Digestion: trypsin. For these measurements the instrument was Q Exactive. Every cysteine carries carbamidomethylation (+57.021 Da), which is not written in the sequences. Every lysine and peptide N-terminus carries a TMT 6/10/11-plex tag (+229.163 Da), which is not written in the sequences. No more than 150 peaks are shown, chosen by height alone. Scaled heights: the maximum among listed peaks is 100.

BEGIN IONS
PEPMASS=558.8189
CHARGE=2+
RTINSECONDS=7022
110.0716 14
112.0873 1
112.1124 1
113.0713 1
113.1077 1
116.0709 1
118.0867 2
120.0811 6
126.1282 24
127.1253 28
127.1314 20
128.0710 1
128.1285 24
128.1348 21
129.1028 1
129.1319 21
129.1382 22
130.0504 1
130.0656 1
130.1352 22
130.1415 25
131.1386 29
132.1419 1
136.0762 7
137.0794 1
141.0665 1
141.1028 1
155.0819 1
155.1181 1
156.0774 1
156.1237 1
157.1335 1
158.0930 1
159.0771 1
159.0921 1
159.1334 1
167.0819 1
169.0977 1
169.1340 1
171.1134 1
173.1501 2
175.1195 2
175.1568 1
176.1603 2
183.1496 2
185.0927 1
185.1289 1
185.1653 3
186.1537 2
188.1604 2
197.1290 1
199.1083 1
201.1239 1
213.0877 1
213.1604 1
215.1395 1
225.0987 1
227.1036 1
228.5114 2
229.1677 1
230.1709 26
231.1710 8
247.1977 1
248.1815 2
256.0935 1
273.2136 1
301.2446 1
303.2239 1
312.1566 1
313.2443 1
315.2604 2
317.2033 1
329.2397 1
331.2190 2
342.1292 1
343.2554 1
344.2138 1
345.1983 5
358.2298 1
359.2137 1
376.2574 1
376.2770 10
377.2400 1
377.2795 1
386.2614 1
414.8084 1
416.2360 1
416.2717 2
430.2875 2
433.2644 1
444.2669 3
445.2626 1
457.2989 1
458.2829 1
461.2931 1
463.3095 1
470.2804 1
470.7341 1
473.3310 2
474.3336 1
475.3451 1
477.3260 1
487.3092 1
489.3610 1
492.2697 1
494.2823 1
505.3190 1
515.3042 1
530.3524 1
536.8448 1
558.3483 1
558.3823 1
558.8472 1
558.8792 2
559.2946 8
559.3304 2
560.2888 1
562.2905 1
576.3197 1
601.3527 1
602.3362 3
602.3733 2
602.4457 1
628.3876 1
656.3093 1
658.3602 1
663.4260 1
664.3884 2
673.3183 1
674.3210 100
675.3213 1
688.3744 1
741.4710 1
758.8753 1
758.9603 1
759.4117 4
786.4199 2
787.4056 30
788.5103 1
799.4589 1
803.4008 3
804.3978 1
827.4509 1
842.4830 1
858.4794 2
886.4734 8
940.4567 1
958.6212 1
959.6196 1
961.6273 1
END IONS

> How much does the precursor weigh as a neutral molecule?
That works out to 1115.623 Da: (m/z − 1.00728) × 2.

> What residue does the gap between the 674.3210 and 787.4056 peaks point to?
It works out to 113.0846, which fits leucine or isoleucine (L/I) (residue mass 113.0841).

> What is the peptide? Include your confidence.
{"DVDDIVLV": 0.99}

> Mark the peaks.
118.09 y1
231.17 y2
345.20 b1
444.27 b2
674.32 b4
787.41 b5
886.47 b6
213.16 y2-H2O
656.31 b4-H2O
317.20 a1
416.27 a2
759.41 a5
858.48 a6
230.17 cleaved tag
126.13 reporter
127.13 reporter
127.13 reporter
128.13 reporter
128.13 reporter
129.13 reporter
129.14 reporter
130.14 reporter
130.14 reporter
131.14 reporter
132.14 reporter M+1
675.32 b4 M+1

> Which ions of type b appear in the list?
b1, b2, b4, b5 and b6.

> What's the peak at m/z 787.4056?
The annotation at m/z 787.4056 is b5, which stands for the first 5 residues (DVDDI), charge 1+.